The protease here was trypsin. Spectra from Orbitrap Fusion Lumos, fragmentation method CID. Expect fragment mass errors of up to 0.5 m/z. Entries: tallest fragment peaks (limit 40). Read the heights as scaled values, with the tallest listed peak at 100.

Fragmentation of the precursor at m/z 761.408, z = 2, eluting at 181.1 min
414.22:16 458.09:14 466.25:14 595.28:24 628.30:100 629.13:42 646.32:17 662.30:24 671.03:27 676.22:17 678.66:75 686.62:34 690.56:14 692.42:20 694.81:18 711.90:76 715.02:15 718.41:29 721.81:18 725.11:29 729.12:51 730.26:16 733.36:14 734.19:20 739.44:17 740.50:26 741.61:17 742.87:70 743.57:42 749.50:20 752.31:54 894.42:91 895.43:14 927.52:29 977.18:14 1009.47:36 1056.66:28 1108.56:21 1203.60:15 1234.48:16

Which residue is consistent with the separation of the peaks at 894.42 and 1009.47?
Taking the difference yields 115.05, in agreement with aspartate (D), residue mass 115.03.

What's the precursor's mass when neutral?
1520.801 Da, obtained as 2 × (m/z − 1.00728).

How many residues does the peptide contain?
12 residues.

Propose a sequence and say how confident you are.
[TMT6plex]-ALVDLGEEFSGR (very high, 99%)

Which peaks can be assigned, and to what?
b2 414.22
y4 466.25
y5 595.28
b4 628.30
b4 isotope 629.13
precursor-H2O++ 752.31
y8 894.42
y8 isotope 895.43
b7 927.52
y9 1009.47
b8 1056.66
y10 1108.56
b9 1203.60

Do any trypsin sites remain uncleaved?
None were missed.